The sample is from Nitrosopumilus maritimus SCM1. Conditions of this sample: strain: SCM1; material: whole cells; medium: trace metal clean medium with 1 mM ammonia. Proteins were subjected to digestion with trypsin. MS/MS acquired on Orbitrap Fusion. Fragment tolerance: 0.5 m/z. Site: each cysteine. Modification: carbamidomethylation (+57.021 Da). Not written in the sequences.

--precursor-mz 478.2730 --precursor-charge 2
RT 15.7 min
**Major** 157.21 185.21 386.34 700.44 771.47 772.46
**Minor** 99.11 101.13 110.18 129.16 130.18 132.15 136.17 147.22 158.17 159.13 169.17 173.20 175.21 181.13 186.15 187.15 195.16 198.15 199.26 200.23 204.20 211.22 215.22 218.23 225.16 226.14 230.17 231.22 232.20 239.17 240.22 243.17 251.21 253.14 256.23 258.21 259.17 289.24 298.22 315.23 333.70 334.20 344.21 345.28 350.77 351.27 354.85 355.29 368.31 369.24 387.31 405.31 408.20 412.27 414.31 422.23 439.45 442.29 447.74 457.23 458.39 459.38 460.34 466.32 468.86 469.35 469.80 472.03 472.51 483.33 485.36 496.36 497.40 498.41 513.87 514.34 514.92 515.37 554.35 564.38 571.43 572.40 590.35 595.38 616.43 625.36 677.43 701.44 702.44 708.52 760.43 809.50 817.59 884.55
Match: ALAWQPAAK
Est. probability: 0.99
Alternative assignments: none found
Elemental formula: C45H70N12O11 | Theoretical neutral mass: 954.5287 Da | Protein's organism: Nitrosopumilus maritimus | Measured neutral mass: 954.531 Da | Order taken from the database: A1-L2
Annotated peaks:
ion	m/z
y1-H2O	129.16
y1	147.22
a2	157.21
immonium W	159.13
b2	185.21
y2-H2O	200.23
y2	218.23
b3	256.23
y3	289.24
y4-H2O	368.31
y4	386.34
y4 M+1	387.31
y5-H2O	496.36
y5-NH3	497.40
y5-NH3 M+1	498.41
y5	514.34
y6	700.44
y6 M+1	701.44
y7	771.47
y7 M+1	772.46
b8	809.50